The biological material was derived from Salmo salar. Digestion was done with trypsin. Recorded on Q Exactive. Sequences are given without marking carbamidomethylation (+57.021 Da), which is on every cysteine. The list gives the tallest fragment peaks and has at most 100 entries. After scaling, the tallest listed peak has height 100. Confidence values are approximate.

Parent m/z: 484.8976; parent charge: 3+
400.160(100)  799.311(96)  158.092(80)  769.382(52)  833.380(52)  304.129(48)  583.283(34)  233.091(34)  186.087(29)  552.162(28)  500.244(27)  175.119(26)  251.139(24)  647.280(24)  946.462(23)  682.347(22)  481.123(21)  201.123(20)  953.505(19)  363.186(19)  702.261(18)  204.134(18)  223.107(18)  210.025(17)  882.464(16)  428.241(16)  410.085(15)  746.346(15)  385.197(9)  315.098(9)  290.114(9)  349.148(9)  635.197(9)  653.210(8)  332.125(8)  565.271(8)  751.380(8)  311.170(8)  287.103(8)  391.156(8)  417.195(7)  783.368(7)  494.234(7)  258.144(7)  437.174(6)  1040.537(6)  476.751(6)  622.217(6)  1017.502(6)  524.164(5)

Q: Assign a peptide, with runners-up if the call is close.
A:
1. NAYSALSVM[+15.9949]HSEK [very high]

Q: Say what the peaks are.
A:
m/z 363.186: y3
m/z 500.244: y4
m/z 647.280: y5
m/z 746.346: y6
m/z 833.380: y7
m/z 417.195: y7++
m/z 946.462: y8
m/z 1017.502: y9
m/z 186.087: b2
m/z 349.148: b3
m/z 258.144: y2-H2O
m/z 583.283: y5-CH4SO
m/z 682.347: y6-CH4SO
m/z 769.382: y7-CH4SO
m/z 385.197: y7-CH4SO++
m/z 882.464: y8-CH4SO
m/z 953.505: y9-CH4SO
m/z 1040.537: y10-CH4SO
m/z 332.125: b3-NH3
m/z 158.092: a2